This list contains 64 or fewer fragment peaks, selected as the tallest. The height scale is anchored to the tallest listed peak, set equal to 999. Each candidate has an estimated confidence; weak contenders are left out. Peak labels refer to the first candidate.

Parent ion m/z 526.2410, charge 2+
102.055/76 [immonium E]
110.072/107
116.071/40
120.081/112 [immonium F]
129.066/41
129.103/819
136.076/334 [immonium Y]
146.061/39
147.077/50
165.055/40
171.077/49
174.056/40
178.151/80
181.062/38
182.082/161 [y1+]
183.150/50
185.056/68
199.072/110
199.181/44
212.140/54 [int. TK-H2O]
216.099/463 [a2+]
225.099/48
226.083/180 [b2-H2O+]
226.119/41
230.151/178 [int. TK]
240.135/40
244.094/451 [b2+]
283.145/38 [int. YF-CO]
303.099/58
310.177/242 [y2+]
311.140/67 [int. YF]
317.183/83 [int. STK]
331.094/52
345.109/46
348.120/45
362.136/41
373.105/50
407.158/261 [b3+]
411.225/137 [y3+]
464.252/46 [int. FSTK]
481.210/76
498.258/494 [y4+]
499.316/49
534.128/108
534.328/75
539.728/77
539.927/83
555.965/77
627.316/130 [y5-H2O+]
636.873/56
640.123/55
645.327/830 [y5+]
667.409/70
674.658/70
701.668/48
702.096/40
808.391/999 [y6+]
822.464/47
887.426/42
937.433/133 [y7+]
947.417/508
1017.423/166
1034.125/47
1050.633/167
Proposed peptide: NEYFSTKY - 99%
Mods: none | Formula: C49H66N10O16 | Intensity explained: 58% | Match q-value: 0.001 | Source protein: ARL14 effector protein-like (ARL14EPL, P0DKL9) | Residues: 71-78 | Taxon: Homo sapiens | Precursor neutral mass: 1050.467 Da | Order taken from the database: none

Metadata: Material from Homo sapiens was analysed. Conditions of this sample: strain: HCT116; material: colon cancer cells. Proteolytic digestion was not part of the sample preparation. The mass spectrometer was Orbitrap Fusion Lumos.